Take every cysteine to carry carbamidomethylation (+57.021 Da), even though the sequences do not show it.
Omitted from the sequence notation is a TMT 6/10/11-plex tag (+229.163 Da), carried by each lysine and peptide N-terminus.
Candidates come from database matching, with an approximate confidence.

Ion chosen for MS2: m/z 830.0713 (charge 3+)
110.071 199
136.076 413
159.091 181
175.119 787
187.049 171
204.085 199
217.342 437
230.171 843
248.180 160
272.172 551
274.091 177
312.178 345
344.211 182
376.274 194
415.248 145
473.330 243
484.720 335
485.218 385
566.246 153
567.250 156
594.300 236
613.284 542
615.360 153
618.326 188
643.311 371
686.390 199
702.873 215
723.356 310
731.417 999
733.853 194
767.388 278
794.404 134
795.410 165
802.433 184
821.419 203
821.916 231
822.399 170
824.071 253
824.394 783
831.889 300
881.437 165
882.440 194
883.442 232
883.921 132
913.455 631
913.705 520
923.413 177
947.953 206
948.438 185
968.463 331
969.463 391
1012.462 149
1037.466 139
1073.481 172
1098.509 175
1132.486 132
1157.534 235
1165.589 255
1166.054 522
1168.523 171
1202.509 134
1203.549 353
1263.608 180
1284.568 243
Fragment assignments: -
Leading candidate: no confident match
Precursor neutral mass: 2487.192 Da

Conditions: This one is from Rattus norvegicus. The sample: material: adenohypophysis; multiplexed conditions: negative control and GnRH (gonadorelin) treated. Digested with trypsin. Instrument = Q Exactive HF; fragmentation = HCD.